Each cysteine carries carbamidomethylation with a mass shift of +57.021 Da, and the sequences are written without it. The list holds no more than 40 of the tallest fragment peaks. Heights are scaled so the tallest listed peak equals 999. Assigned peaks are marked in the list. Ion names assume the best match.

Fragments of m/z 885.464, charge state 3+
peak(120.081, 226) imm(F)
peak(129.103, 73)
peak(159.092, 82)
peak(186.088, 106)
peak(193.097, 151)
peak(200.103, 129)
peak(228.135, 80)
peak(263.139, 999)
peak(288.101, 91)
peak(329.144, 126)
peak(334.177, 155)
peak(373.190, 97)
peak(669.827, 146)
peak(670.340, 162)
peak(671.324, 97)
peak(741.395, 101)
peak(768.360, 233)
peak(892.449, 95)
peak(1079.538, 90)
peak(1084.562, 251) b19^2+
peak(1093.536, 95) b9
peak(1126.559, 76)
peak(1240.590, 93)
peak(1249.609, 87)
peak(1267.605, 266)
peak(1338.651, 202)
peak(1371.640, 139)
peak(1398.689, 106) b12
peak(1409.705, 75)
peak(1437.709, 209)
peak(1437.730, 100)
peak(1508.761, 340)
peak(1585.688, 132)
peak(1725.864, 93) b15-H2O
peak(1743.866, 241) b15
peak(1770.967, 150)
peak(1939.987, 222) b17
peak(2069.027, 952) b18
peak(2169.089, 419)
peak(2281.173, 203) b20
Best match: YAFLLHGYQPAHPTFPVEVLINAG
Confidence: possible, 55%
Precursor neutral mass: 2653.370 Da

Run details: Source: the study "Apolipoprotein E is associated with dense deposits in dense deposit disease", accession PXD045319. This sample is of Homo sapiens origin. Sample details: material: laser-microdissected glomeruli (FFPE kidney biopsy). Proteolysis: trypsin.